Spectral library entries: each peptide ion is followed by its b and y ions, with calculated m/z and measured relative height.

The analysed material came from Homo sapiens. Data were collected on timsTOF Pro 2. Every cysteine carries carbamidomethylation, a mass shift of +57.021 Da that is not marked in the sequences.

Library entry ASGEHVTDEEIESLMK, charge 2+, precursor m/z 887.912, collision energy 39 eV
278.153	556	y2
391.237	433	y3
478.269	494	y4
482.199	999	b5
581.268	886	b6
682.315	474	b7
720.396	618	y6
797.342	546	b8
849.439	546	y7
926.385	649	b9
978.481	155	y8
1055.428	773	b10
1093.508	247	y9
1168.512	391	b11
1194.556	618	y10
1293.624	505	y11
1297.554	288	b12
1430.683	412	y12
1628.711	505	b15

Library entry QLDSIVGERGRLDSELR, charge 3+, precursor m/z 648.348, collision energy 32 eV
242.150	754	b2
288.203	285	y2
357.177	744	b3
444.209	571	b4
504.278	408	y4
551.310	510	y9^2
557.293	642	b5
606.328	326	b11^2
619.305	805	y5
644.342	550	y11^2
693.876	785	y12^2
713.383	479	b7
720.384	571	b13^2
732.389	285	y6
793.934	326	y14^2
828.421	999	b15^2
842.425	143	b8
851.448	948	y15^2
884.963	683	b16^2
907.990	612	y16^2
998.527	652	b9

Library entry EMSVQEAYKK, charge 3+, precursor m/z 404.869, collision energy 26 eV
275.208	737	y2
383.708	999	y6^2
438.271	575	y3
509.308	425	y4
638.351	575	y5
766.409	562	y6
865.478	400	y7
938.392	112	b8

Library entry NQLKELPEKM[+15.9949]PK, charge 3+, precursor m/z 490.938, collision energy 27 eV
243.109	179	b2
244.166	364	y2
356.193	335	b3
373.199	473	y6^2
391.201	820	y3
429.741	358	y7^2
484.288	410	b4
519.296	254	y4
558.310	352	y9^2
613.330	404	b5
614.852	612	y10^2
648.339	341	y5
678.881	768	y11^2
726.414	358	b6
745.391	999	y6
858.475	208	y7
987.518	167	y8
1080.605	260	b9